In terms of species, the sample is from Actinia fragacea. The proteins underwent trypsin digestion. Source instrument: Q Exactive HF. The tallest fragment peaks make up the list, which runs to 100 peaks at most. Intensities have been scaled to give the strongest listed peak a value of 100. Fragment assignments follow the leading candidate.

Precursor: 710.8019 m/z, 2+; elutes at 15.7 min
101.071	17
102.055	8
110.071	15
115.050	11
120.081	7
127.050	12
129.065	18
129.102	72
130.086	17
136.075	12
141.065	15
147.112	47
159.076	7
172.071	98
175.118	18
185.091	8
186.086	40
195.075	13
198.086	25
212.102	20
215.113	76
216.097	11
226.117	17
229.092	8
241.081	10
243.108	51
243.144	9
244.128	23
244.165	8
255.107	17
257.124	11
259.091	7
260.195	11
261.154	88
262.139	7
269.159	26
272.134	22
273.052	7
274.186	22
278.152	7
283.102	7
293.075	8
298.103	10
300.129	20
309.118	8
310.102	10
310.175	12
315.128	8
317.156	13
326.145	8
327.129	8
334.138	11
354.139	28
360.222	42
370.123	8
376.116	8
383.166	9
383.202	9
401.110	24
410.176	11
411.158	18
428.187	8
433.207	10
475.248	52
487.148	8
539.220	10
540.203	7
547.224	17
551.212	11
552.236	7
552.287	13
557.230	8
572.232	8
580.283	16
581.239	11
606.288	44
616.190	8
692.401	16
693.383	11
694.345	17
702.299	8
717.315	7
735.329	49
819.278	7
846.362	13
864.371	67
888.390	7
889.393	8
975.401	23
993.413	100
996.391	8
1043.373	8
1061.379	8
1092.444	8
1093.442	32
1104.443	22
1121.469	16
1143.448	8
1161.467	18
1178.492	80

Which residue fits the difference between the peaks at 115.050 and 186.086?
The residue mass of alanine (A) is 71.037, which matches the gap of 71.036.

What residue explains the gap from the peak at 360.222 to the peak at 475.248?
That is a gap of 115.026, so it matches aspartate (D) (residue mass 115.027).

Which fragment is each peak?
147.112 = y1 +K | 261.154 = y2 +N | 360.222 = y3 +V | 475.248 = y4 +D | 606.288 = y5 +M | 115.050 = b2 +GG | 186.086 = b3 +A | 257.124 = b4 +A | 1061.379 = b11 | 129.102 = y1-H2O | 130.086 = y1-NH3 | 243.144 = y2-H2O | 244.128 = y2-NH3 | 1043.373 = b11-H2O | 315.128 = internal-GQE | 376.116 = internal-EDM | 101.071 = immonium Q | 102.055 = immonium E

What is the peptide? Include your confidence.
GGAAGQEEDMDVNK (confidence 95%)

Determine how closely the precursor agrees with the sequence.
Taking 710.8041 as the calculated m/z, the error equals -3.1 ppm.

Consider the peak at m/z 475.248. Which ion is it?
That peak, m/z 475.248, is y4: the last 4 residues (DVNK), charge 1+.

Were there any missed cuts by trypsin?
None present.